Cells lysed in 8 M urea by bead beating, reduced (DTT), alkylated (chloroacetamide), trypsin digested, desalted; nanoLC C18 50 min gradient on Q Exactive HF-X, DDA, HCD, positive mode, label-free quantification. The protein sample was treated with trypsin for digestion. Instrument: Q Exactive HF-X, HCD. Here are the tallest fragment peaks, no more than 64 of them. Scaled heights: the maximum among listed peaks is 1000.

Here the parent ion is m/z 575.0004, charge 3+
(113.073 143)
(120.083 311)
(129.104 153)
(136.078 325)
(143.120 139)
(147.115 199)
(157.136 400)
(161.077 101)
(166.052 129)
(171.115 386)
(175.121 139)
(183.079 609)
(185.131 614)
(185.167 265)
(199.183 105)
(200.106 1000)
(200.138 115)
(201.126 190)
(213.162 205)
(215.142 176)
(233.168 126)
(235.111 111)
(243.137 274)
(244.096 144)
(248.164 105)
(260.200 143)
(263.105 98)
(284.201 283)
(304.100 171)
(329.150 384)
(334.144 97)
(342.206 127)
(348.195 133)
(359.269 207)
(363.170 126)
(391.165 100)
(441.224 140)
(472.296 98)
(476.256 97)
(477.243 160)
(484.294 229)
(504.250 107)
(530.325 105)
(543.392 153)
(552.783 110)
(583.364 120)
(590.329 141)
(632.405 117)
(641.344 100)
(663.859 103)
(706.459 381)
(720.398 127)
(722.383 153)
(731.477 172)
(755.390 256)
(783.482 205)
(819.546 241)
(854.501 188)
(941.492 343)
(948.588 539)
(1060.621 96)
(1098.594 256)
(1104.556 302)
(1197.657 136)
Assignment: IAVLEVDEASLVHVTK (confidence 99%)
Elemental formula: C77H131N19O25
Calculated monoisotopic mass: 1721.9564 Da
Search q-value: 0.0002
Measured neutral mass: 1721.979 Da
Order taken from the database: I1-A2, D7-A9, S10-L11, H13-V14
Fragment annotation:
129.104,y(1)-H2O
147.115,y(1)
157.136,a(2)
185.131,b(2)
248.164,y(2)
284.201,b(3)
342.206,int VLE
484.294,y(4)
583.364,y(5)
590.329,y(11)-H2O 2+
663.859,y(12) 2+
720.398,y(13) 2+
783.482,y(7)
1098.594,y(10)
1197.657,y(11)
Probably mixed in: IGADFLYSVNSLHER (3+), giving b(2) 171.115, y(1) 175.121, y(3) 441.224, b(5) 504.250, y(5) 641.344, y(6) 755.390, y(8) 941.492, y(9) 1104.556